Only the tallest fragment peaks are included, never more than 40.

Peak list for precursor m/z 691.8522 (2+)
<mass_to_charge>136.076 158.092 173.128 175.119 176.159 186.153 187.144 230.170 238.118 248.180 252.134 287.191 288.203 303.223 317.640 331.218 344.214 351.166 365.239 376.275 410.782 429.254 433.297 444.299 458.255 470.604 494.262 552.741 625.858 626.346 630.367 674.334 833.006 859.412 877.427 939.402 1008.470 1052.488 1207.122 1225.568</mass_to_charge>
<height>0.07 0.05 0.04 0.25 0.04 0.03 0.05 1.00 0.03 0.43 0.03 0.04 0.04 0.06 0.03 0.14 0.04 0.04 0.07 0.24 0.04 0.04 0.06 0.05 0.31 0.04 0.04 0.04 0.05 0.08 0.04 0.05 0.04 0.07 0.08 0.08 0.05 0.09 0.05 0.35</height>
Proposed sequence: [TMT6plex]-TIGEC[Carbamidomethyl]SMSLR
Conf.: firm
Mass error: +0.1 ppm | Explained intensity: 45% | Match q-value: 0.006 | Protein: Tandem C2 domains nuclear protein (TC2N, Q8N9U0) | Position in protein: 320-329
Explained peaks: 175.119 = y1; 288.203 = y2; 939.402 = y8; 1052.488 = y9; 331.218 = b1; 444.299 = b2; 630.367 = b4; 877.427 = b6; 1008.470 = b7; 158.092 = y1-17; 859.412 = b6-18; 303.223 = a1; 230.170 = intact tag

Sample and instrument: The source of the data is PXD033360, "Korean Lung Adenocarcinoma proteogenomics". Sample origin: Homo sapiens. The sample: material: lung tissue; clinical group: never-smoker lung adenocarcinoma without EGFR or ALK alteration; extract: tryptic peptides, high-pH reversed-phase fraction, global proteome; fraction: 15. Protein cleavage by trypsin. How were the spectra acquired? On Q Exactive, using HCD.